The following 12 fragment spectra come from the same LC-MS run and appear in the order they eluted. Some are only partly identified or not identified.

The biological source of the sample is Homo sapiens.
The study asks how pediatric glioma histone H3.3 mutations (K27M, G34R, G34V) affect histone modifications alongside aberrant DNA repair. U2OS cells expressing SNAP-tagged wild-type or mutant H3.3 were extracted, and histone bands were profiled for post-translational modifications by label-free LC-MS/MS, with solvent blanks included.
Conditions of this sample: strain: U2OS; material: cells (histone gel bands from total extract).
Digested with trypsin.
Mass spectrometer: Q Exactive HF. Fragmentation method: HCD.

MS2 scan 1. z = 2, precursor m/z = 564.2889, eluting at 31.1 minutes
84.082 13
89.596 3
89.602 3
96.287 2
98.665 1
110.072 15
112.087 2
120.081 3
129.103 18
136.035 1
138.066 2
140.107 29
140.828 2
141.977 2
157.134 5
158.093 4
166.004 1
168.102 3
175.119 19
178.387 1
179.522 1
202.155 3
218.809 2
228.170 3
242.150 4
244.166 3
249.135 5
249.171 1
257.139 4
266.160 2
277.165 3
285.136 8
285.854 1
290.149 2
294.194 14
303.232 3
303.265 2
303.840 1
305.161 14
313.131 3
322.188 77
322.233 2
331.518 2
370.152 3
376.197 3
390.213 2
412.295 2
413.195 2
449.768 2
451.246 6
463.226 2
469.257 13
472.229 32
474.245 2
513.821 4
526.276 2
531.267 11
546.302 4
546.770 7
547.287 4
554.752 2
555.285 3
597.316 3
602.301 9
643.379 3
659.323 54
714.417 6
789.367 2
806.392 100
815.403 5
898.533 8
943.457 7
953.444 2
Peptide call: K[Propionyl]HFGAGGNQR (confidence 0.85); else another sequence or form (confidence 0.15)
Formula: C48H74N18O14; Species: Homo sapiens
Explained peaks: 175.12 is y1 +R; 474.25 is y4 +GNQ; 531.27 is y5 +G; 602.30 is y6 +A; 659.32 is y7 +G; 806.39 is y8 +F; 943.46 is y9 +H; 472.23 is y9^2; 322.19 is b2 +K[Propionyl]H; 469.26 is b3 +F; 526.28 is b4 +G; 597.32 is b5 +A; 158.09 is y1-17; 789.37 is y8-17; 305.16 is b2-17; 451.25 is b3-18; 157.13 is a1; 294.19 is a2; 555.29 is parent-18^2; 257.14 is internal-HF-28; 285.14 is internal-HF; 413.20 is internal-HFGA; 110.07 is imm. H; 112.09 is imm. R-17; 120.08 is imm. F

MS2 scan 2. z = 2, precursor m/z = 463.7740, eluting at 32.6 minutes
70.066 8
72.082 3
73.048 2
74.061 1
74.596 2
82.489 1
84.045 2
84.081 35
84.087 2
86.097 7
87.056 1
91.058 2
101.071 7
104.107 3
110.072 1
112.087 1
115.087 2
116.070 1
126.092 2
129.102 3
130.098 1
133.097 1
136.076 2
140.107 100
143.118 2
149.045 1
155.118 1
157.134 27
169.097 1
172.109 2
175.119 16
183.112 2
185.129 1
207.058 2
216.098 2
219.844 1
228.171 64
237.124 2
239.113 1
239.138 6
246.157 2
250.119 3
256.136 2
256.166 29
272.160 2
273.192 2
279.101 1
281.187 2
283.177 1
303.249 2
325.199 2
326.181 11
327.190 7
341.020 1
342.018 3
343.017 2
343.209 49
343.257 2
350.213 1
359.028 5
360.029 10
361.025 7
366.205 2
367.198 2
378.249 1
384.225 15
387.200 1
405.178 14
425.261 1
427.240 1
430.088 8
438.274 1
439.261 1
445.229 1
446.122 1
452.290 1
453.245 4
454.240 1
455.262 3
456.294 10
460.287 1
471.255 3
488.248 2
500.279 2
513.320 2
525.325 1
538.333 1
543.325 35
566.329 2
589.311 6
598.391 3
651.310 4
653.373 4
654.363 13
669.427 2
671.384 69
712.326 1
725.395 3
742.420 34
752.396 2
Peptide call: K[Propionyl]AQSIPAR (confidence 0.80); else [Propionyl]-KAQSIPAR (confidence 0.05)
Species: Homo sapiens
Explained peaks under the best match: 175.12 is y1 +R; 246.16 is y2 +A; 343.21 is y3 +P; 456.29 is y4 +I; 543.33 is y5 +S; 671.38 is y6 +Q; 742.42 is y7 +A; 256.17 is b2 +K[Propionyl]A; 384.23 is b3 +Q; 471.26 is b4 +S; 325.20 is y3-18; 326.18 is y3-17; 653.37 is y6-18; 654.36 is y6-17; 327.19 is y6-18^2; 725.40 is y7-17; 239.14 is b2-17; 367.20 is b3-17; 453.25 is b4-18; 566.33 is b5-18; 157.13 is a1; 228.17 is a2; 455.26 is parent-17^2; 169.10 is internal-PA; 216.10 is internal-QS; 70.07 is imm. P; 84.05 is imm. Q-17; 86.10 is imm. L/I; 101.07 is imm. Q; 112.09 is imm. R-17

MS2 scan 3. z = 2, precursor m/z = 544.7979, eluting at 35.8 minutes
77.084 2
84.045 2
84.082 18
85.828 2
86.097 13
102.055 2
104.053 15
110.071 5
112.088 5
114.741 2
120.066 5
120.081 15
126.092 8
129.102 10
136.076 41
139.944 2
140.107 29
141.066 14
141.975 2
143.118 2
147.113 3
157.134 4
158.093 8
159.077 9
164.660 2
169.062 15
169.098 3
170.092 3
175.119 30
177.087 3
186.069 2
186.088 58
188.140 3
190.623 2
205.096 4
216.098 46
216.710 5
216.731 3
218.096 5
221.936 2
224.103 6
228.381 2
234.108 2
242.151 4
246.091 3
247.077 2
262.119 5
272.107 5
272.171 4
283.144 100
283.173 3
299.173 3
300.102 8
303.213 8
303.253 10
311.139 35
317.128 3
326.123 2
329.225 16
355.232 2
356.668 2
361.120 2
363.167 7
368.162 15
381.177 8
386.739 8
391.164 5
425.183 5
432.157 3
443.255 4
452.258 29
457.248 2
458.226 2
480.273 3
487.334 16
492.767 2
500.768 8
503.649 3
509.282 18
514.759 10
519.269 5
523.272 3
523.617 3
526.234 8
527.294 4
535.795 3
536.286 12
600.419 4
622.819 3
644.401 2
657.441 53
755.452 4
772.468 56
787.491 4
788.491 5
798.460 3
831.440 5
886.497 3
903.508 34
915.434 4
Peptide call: ANMDGLK[Propionyl]KR (confidence 0.85); else another sequence or form (confidence 0.15)
Formula: C45H81N15O14S; Species: Homo sapiens
Explained peaks: 175.12 is y1 +R; 303.21 is y2 +K; 487.33 is y3 +K[Propionyl]; 600.42 is y4 +L; 657.44 is y5 +G; 329.23 is y5^2; 772.47 is y6 +D; 386.74 is y6^2; 903.51 is y7 +M; 452.26 is y7^2; 509.28 is y8^2 +N; 186.09 is b2 +AN; 317.13 is b3 +M; 432.16 is b4 +D; 443.26 is y7-18^2; 500.77 is y8-17^2; 169.06 is b2-17; 300.10 is b3-17; 158.09 is a2; 535.80 is parent-18^2; 536.29 is parent-17^2; 218.10 is internal-NM-28; 246.09 is internal-NM; 355.23 is internal-GLK[Propionyl]; 361.12 is internal-NMD; 84.08 is imm. K-17; 86.10 is imm. L/I; 104.05 is imm. M; 112.09 is imm. R-17

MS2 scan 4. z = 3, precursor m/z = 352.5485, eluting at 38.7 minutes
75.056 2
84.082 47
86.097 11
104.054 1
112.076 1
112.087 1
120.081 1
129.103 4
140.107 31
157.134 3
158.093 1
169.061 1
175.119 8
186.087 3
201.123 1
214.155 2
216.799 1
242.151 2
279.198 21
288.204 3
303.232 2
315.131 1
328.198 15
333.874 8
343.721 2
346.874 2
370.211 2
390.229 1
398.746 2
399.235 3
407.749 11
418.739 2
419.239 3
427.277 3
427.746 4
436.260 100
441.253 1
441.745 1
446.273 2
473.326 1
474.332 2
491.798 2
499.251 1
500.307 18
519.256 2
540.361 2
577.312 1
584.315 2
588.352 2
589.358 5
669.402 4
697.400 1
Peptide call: K[Propionyl]GQELRLR (confidence 0.85); else [Propionyl]-KGQELRLR (confidence 0.05)
Formula: C45H82N16O13; Species: Homo sapiens
Explained peaks under the best match: 175.12 is y1 +R; 288.20 is y2 +L; 279.20 is y4^2 +LR; 343.72 is y5^2 +E; 407.75 is y6^2 +Q; 436.26 is y7^2 +G; 242.15 is b2 +K[Propionyl]G; 370.21 is b3 +Q; 499.25 is b4 +E; 158.09 is y1-17; 427.28 is y3-17; 540.36 is y4-17; 669.40 is y5-17; 398.75 is y6-18^2; 399.24 is y6-17^2; 427.75 is y7-17^2; 157.13 is a1; 214.16 is a2; 346.87 is parent-17^3; 186.09 is internal-GQ; 315.13 is internal-GQE; 86.10 is imm. L/I; 112.09 is imm. R-17

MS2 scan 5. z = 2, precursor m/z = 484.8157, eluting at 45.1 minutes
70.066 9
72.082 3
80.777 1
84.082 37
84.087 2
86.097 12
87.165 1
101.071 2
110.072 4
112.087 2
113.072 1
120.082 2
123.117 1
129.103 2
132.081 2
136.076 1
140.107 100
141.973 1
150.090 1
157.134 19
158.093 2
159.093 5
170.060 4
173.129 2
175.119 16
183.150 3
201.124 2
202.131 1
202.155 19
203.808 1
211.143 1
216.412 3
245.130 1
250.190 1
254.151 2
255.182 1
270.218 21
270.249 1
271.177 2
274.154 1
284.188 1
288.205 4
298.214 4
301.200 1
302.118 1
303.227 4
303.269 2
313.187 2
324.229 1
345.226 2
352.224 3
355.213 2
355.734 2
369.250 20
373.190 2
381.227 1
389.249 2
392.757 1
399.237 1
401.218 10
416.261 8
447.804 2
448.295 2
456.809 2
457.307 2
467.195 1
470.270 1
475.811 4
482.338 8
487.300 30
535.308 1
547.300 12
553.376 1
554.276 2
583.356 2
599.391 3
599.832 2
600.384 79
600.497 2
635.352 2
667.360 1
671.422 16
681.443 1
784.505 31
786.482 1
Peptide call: K[Propionyl]LALAQLR (confidence 0.75); else [Propionyl]-KLALAQLR (confidence 0.15)
Species: Homo sapiens
Explained peaks under the best match: 175.12 is y1 +R; 288.21 is y2 +L; 416.26 is y3 +Q; 487.30 is y4 +A; 600.38 is y5 +L; 671.42 is y6 +A; 784.51 is y7 +L; 392.76 is y7^2; 298.21 is b2 +K[Propionyl]L; 369.25 is b3 +A; 482.34 is b4 +L; 553.38 is b5 +A; 158.09 is y1-17; 271.18 is y2-17; 399.24 is y3-17; 470.27 is y4-17; 583.36 is y5-17; 352.22 is b3-17; 389.25 is b7-17^2; 157.13 is a1; 270.22 is a2; 475.81 is parent-18^2; 313.19 is internal-LAQ; 86.10 is imm. L/I; 101.07 is imm. Q; 112.09 is imm. R-17

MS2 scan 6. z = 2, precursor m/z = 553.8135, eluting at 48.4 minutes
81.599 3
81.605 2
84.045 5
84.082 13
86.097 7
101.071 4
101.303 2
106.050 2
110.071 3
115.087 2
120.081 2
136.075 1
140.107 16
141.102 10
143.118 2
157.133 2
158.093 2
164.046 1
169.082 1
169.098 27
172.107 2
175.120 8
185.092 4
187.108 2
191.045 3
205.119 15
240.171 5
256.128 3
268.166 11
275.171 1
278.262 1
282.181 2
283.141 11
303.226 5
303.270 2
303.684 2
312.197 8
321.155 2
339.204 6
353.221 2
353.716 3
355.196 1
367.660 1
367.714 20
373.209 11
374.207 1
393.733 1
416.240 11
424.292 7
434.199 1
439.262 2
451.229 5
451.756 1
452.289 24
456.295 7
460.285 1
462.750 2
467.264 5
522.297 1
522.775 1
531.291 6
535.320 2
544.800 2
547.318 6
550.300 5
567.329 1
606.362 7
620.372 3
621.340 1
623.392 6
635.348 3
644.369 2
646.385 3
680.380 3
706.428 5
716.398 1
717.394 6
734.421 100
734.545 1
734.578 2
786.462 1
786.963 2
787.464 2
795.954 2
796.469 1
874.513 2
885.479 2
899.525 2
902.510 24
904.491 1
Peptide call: [Propionyl]-KPGLPGQPAVS (confidence 0.55); else K[Propionyl]PGLPGQPAVS (confidence 0.35)
Species: Homo sapiens
Explained peaks under the best match: 106.05 is y1 +S; 205.12 is y2 +V; 373.21 is y4 +PA; 282.18 is b2 +[Propionyl]-KP; 339.20 is b3 +G; 452.29 is b4 +L; 275.17 is b5^2 +P; 606.36 is b6 +G; 303.68 is b6^2; 734.42 is b7 +Q; 367.71 is b7^2; 416.24 is b8^2 +P; 902.51 is b9 +A; 451.76 is b9^2; 187.11 is y2-18; 355.20 is y4-18; 904.49 is y10-18; 717.39 is b7-17; 885.48 is b9-17; 157.13 is a1; 424.29 is a4; 706.43 is a7; 874.51 is a9; 141.10 is internal-PA-28; 169.10 is internal-PA; 268.17 is internal-PGL; 283.14 is internal-PGQ; 451.23 is internal-PGQPA; 550.30 is internal-PGLPGQ; 84.05 is imm. Q-17; 84.08 is imm. K-17; 86.10 is imm. L/I; 101.07 is imm. Q

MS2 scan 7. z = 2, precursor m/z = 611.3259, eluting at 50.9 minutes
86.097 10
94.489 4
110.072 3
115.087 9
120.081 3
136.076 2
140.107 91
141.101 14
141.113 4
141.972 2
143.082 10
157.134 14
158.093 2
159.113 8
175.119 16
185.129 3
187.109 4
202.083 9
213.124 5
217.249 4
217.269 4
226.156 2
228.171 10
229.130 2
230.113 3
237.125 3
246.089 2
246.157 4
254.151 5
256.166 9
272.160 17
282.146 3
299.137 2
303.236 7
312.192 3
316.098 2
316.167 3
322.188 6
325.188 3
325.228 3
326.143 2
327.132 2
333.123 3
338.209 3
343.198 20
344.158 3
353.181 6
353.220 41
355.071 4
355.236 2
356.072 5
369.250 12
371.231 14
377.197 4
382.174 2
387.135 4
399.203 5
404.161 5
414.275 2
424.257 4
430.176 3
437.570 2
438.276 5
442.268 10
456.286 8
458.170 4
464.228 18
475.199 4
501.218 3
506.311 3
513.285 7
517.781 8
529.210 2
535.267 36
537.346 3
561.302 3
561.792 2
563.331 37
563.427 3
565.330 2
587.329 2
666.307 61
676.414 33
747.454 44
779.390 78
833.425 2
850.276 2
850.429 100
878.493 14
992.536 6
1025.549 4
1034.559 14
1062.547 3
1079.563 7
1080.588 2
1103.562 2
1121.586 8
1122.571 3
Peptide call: AASNMALGK[Propionyl]FR (confidence 0.90)
Formula: C53H88N16O15S; Species: Homo sapiens
Explained peaks: 175.12 is y1 +R; 322.19 is y2 +F; 506.31 is y3 +K[Propionyl]; 563.33 is y4 +G; 676.41 is y5 +L; 747.45 is y6 +A; 878.49 is y7 +M; 992.54 is y8 +N; 1079.56 is y9 +S; 143.08 is b2 +AA; 230.11 is b3 +S; 344.16 is b4 +N; 475.20 is b5 +M; 158.09 is y1-17; 1062.55 is y9-17; 326.14 is b4-18; 327.13 is b4-17; 458.17 is b5-17; 529.21 is b6-17; 115.09 is a2; 316.17 is internal-MAL; 333.12 is internal-SNM; 355.24 is internal-LGK[Propionyl]; 404.16 is internal-ASNM; 86.10 is imm. L/I; 120.08 is imm. F

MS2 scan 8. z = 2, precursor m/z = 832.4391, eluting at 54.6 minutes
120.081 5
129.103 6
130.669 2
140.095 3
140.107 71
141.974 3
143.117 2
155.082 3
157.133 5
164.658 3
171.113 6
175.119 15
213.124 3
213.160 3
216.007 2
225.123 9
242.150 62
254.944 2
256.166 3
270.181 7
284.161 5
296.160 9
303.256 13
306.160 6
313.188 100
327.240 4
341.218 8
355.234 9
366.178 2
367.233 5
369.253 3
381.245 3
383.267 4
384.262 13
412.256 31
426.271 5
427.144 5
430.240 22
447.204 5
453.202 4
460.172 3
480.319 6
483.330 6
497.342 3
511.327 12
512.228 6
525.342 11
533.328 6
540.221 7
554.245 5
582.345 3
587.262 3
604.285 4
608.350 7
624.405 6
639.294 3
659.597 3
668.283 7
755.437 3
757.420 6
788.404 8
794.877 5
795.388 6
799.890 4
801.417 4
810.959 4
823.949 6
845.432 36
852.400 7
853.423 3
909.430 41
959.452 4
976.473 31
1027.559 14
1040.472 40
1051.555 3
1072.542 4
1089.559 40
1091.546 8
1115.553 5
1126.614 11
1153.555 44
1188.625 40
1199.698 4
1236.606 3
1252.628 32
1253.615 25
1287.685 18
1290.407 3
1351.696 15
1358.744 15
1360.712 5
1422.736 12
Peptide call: GK[Propionyl]AVVLMGK[Propionyl]NTM[Oxidation]MR (confidence 0.85); else another sequence or form (confidence 0.15)
Formula: C70H126N20O20S3; Species: Homo sapiens
Explained peaks: 175.12 is y1 +R; 306.16 is y2 +M; 453.20 is y3 +M[Oxidation]; 554.25 is y4 +T; 668.28 is y5 +N; 852.40 is y6 +K[Propionyl]; 909.43 is y7 +G; 1040.47 is y8 +M; 1153.56 is y9 +L; 1252.63 is y10 +V; 1351.70 is y11 +V; 1422.74 is y12 +A; 242.15 is b2 +GK[Propionyl]; 313.19 is b3 +A; 412.26 is b4 +V; 511.33 is b5 +V; 624.41 is b6 +L; 755.44 is b7 +M; 1358.74 is b12; 604.29 is y5-64; 788.40 is y6-64; 845.43 is y7-64; 976.47 is y8-64; 512.23 is y8-17^2; 1089.56 is y9-64; 1188.63 is y10-64; 1287.69 is y11-64; 225.12 is b2-17; 296.16 is b3-17; 384.26 is a4; 483.33 is a5; 143.12 is internal-AV-28; 171.11 is internal-AV; 213.16 is internal-VL; 256.17 is internal-K[Propionyl]A; 270.18 is internal-AVV; 355.23 is internal-K[Propionyl]AV; 383.27 is internal-AVVL

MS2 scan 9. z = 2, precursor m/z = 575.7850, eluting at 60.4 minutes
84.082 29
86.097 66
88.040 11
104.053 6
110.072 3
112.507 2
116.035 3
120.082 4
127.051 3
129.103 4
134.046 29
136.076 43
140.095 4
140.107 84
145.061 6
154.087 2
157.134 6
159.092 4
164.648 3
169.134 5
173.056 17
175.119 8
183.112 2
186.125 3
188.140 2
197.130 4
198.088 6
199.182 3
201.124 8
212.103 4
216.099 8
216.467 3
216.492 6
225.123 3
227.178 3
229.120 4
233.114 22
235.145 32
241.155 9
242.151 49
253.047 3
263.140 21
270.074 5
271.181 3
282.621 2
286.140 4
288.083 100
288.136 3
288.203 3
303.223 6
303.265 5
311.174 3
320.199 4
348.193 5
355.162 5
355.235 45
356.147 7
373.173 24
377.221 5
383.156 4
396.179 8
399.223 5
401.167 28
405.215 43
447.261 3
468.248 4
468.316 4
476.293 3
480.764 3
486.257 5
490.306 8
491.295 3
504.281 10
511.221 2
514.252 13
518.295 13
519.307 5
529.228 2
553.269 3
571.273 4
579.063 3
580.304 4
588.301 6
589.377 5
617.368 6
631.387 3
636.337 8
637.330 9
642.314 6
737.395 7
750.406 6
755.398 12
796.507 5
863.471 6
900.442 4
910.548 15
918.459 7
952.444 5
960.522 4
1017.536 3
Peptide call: DGDILGK[Propionyl]YVD (confidence 0.90)
Formula: C51H79N11O19; Species: Homo sapiens
Explained peaks: 134.05 is y1 +D; 233.11 is y2 +V; 396.18 is y3 +Y; 580.30 is y4 +K[Propionyl]; 637.33 is y5 +G; 750.41 is y6 +L; 173.06 is b2 +DG; 288.08 is b3 +D; 401.17 is b4 +I; 514.25 is b5 +L; 571.27 is b6 +G; 755.40 is b7 +K[Propionyl]; 918.46 is b8 +Y; 1017.54 is b9 +V; 116.04 is y1-18; 480.76 is y8-18^2; 270.07 is b3-18; 383.16 is b4-18; 553.27 is b6-18; 737.40 is b7-18; 900.44 is b8-18; 88.04 is a1; 145.06 is a2; 373.17 is a4; 486.26 is a5; 199.18 is internal-IL-28; 201.12 is internal-DI-28; 227.18 is internal-IL; 229.12 is internal-DI; 235.15 is internal-YV-28; 242.15 is internal-GK[Propionyl]; 263.14 is internal-YV; 286.14 is internal-GDI; 320.20 is internal-K[Propionyl]Y-28; 348.19 is internal-K[Propionyl]Y; 355.24 is internal-LGK[Propionyl]; 399.22 is internal-GDIL; 405.22 is internal-GK[Propionyl]Y; 447.26 is internal-K[Propionyl]YV; 504.28 is internal-GK[Propionyl]YV; 86.10 is imm. L/I; 136.08 is imm. Y

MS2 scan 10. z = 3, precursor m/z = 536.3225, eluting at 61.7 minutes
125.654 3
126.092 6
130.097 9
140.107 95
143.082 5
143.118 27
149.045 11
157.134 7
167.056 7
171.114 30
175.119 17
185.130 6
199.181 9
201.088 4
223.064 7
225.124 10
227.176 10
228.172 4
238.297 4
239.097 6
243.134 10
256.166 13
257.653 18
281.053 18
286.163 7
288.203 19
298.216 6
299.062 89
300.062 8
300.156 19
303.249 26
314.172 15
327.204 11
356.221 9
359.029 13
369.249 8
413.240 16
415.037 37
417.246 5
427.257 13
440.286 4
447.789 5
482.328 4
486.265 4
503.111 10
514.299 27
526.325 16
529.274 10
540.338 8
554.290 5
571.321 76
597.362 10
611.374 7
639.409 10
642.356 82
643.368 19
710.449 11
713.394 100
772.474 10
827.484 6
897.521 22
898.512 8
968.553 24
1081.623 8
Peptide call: VAELLLAK[Propionyl]AAGPELR (confidence 0.90)
Formula: C73H127N19O21; Species: Homo sapiens
Explained peaks: 175.12 is y1 +R; 288.20 is y2 +L; 417.25 is y3 +E; 514.30 is y4 +P; 257.65 is y4^2; 571.32 is y5 +G; 286.16 is y5^2; 642.36 is y6 +A; 713.39 is y7 +A; 897.52 is y8 +K[Propionyl]; 968.55 is y9 +A; 171.11 is b2 +VA; 300.16 is b3 +E; 413.24 is b4 +L; 526.33 is b5 +L; 639.41 is b6 +L; 710.45 is b7 +A; 447.79 is b8^2 +K[Propionyl]; 554.29 is y5-17; 143.12 is a2; 143.08 is internal-AA; 157.13 is internal-LA-28; 185.13 is internal-LA; 199.18 is internal-LL-28; 201.09 is internal-AE; 225.12 is internal-EL-18; 227.18 is internal-LL; 228.17 is internal-AK[Propionyl]-28; 243.13 is internal-EL; 256.17 is internal-AK[Propionyl]; 314.17 is internal-AEL; 327.20 is internal-AK[Propionyl]A; 356.22 is internal-ELL; 369.25 is internal-LAK[Propionyl]; 427.26 is internal-AELL; 440.29 is internal-LAK[Propionyl]A

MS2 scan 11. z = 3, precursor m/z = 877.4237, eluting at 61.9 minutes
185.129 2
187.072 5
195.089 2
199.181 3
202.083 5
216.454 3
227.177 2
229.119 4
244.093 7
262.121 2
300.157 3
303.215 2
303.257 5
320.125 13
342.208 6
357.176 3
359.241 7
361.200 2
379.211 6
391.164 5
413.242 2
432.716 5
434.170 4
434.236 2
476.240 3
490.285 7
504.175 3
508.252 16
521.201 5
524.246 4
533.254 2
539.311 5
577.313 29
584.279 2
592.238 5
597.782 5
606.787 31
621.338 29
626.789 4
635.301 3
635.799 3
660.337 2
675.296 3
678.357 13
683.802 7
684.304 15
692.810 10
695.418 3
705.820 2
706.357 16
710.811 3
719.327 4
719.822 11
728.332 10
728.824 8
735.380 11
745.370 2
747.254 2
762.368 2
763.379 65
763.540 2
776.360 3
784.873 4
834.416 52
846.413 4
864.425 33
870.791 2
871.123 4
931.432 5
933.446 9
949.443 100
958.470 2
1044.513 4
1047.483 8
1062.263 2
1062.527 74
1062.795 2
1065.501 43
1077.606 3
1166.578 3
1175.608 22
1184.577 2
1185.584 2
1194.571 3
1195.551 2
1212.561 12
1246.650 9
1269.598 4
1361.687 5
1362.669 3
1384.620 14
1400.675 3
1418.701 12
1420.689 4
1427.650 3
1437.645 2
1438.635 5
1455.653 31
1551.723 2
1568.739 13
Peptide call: HGK[Propionyl]ELGGESNFGDALLDAGESMK[Propionyl]R (confidence 0.90)
Formula: C111H176N32O40S; Species: Homo sapiens
Explained peaks: 359.24 is y2 +K[Propionyl]R; 490.29 is y3 +M; 577.31 is y4 +S; 706.36 is y5 +E; 763.38 is y6 +G; 834.42 is y7 +A; 949.44 is y8 +D; 1062.53 is y9 +L; 1175.61 is y10 +L; 1246.65 is y11 +A; 1361.69 is y12 +D; 1418.70 is y13 +G; 195.09 is b2 +HG; 379.21 is b3 +K[Propionyl]; 508.25 is b4 +E; 621.34 is b5 +L; 678.36 is b6 +G; 735.38 is b7 +G; 864.43 is b8 +E; 432.72 is b8^2; 1065.50 is b10 +SN; 533.25 is b10^2; 1212.56 is b11 +F; 606.79 is b11^2; 1269.60 is b12 +G; 635.30 is b12^2; 1384.62 is b13 +D; 692.81 is b13^2; 1455.65 is b14 +A; 728.33 is b14^2; 1568.74 is b15 +L; 784.87 is b15^2; 745.37 is y6-18; 931.43 is y8-18; 1044.51 is y9-18; 361.20 is b3-18; 846.41 is b8-18; 933.45 is b9-18; 1047.48 is b10-18; 524.25 is b10-18^2; 1195.55 is b11-17; 597.78 is b11-18^2; 626.79 is b12-17^2; 683.80 is b13-18^2; 684.30 is b13-17^2; 1437.65 is b14-18; 1438.64 is b14-17; 719.33 is b14-18^2; 719.82 is b14-17^2; 1551.72 is b15-17; 776.36 is b15-17^2; 1184.58 is a11; 185.13 is internal-AL; 187.07 is internal-GE; 199.18 is internal-LL-28; 202.08 is internal-SN; 227.18 is internal-LL; 229.12 is internal-LD; 244.09 is internal-GGE; 262.12 is internal-NF; 300.16 is internal-ELG; 320.13 is internal-FGD; 357.18 is internal-ELGG; 391.16 is internal-FGDA; 413.24 is internal-DALL; 434.17 is internal-NFGD; 635.80 is b12^2 iso1; 1185.58 is a11 iso1

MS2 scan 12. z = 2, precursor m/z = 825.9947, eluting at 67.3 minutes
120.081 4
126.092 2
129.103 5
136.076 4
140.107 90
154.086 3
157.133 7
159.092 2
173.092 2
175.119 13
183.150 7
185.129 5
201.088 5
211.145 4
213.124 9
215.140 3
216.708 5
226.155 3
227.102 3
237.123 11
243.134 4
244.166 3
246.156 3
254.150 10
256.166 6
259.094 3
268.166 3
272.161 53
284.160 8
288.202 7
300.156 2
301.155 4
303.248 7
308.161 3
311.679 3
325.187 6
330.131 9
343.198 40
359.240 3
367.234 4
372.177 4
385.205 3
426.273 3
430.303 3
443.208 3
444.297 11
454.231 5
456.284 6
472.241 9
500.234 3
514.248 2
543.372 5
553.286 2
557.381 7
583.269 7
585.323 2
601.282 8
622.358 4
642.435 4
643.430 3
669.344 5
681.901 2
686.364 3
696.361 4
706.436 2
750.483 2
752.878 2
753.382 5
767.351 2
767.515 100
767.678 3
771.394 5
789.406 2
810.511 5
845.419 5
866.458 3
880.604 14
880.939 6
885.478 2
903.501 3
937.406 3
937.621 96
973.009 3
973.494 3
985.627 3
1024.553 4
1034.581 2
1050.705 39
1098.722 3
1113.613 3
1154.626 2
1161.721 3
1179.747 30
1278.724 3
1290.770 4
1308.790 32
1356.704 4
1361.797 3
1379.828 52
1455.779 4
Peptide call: SK[Propionyl]AEELGLPILGVLR (confidence 0.90)
Formula: C75H131N19O22; Species: Homo sapiens
Explained peaks: 175.12 is y1 +R; 288.20 is y2 +L; 444.30 is y4 +GV; 557.38 is y5 +L; 767.52 is y7 +PI; 880.60 is y8 +L; 937.62 is y9 +G; 1050.71 is y10 +L; 1179.75 is y11 +E; 1308.79 is y12 +E; 1379.83 is y13 +A; 272.16 is b2 +SK[Propionyl]; 343.20 is b3 +A; 472.24 is b4 +E; 601.28 is b5 +E; 771.39 is b7 +LG; 750.48 is y7-17; 1290.77 is y12-18; 681.90 is y13-17^2; 254.15 is b2-18; 325.19 is b3-18; 454.23 is b4-18; 583.27 is b5-18; 696.36 is b6-18; 753.38 is b7-18; 866.46 is b8-18; 244.17 is a2; 173.09 is internal-AE-28; 183.15 is internal-LP-28; 201.09 is internal-AE; 211.15 is internal-LP; 215.14 is internal-EL-28; 243.13 is internal-EL; 256.17 is internal-K[Propionyl]A; 259.09 is internal-EE; 268.17 is internal-GLP; 300.16 is internal-ELG; 330.13 is internal-AEE; 372.18 is internal-EEL; 514.25 is internal-K[Propionyl]AEE